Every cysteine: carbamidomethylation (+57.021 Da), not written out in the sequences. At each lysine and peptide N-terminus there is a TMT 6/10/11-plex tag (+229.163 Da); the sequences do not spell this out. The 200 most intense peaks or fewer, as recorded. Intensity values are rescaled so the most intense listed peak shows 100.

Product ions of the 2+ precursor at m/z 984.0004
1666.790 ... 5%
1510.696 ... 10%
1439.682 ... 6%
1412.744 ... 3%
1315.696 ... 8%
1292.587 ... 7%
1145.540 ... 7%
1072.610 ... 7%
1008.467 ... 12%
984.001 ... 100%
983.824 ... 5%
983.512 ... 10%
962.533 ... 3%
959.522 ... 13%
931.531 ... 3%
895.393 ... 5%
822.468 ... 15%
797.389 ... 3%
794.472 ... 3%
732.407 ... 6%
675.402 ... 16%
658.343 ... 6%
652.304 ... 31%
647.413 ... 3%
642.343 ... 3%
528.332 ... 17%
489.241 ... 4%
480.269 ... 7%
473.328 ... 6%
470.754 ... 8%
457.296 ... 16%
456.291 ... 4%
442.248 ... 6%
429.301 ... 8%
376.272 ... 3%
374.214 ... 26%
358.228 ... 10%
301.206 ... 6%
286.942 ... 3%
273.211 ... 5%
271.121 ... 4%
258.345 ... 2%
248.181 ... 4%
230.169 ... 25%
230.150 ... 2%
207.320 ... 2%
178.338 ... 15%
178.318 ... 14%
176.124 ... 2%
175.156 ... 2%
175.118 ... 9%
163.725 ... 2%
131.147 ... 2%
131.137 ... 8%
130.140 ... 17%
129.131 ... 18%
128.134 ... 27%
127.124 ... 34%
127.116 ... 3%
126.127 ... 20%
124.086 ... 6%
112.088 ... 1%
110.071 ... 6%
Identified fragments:
984.001  p 2+
127.124  reporter ion
652.304  y(5)
128.134  reporter ion
374.214  y(3)
230.169  whole tag
126.127  reporter ion
129.131  reporter ion
528.332  b(4)
130.140  reporter ion
457.296  b(3)
675.402  b(5)
822.468  b(6)
959.522  b(7)
1008.467  y(8)
358.228  b(2)
1510.696  y(12)
175.118  y(1)
429.301  a(3)
1315.696  b(10)
131.137  reporter ion
1145.540  y(9)
1292.587  y(10)
1072.610  b(8)
480.269  b(7) 2+
1439.682  y(11)
301.206  b(1)
658.343  b(10) 2+
110.071  immonium H
1666.790  y(14)
895.393  y(7)
273.211  a(1)
489.241  y(4)
794.472  a(6)
931.531  a(7)
797.389  b(12) 2+
176.124  y(1) isotope
131.147  reporter ion
112.088  immonium R-NH3
Top candidate: AGVAFFHLQDYDQAR 0.99
Precursor mass error: -1.9 ppm
Intensity explained: 81%
Bond coverage: 12 of 14
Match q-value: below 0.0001
Protein's organism: Homo sapiens

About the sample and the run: Sample organism: Homo sapiens. Sample conditions: material: cultured cells. enzyme=trypsin. The mass spectrometer used was Orbitrap Fusion Lumos, with HCD as the fragmentation method.